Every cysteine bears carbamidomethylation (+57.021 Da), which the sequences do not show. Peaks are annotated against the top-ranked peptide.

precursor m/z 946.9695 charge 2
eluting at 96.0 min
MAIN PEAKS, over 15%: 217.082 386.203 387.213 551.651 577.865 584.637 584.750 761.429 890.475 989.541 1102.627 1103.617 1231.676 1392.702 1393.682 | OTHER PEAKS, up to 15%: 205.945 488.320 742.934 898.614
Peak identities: 217.082 (b2) | 488.320 (y3) | 761.429 (y5) | 890.475 (y6) | 989.541 (y7) | 1102.627 (y8) | 1231.676 (y9)
Rank 1: SEETNTEIVECILK(lac)R
Match probability: 0.90
PTMs: lactylation on K14 | Chemical formula: C78H133N21O31S | Calculated monoisotopic mass: 1891.9197 Da | Mass error: +2.5 ppm | Taxon: Homo sapiens | Precursor neutral mass: 1891.924 Da

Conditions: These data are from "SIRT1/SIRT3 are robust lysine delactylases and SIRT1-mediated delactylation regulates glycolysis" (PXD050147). Sample species: Homo sapiens. Recorded for this sample: strain: HepG2; material: cells; health: hepatoblastoma; genotype: wild type; extract: lysine lactylation peptide enrichment (pan anti-Kla). Peptides were produced with trypsin as the protease. Instrument: Q Exactive HF (fragmentation by HCD).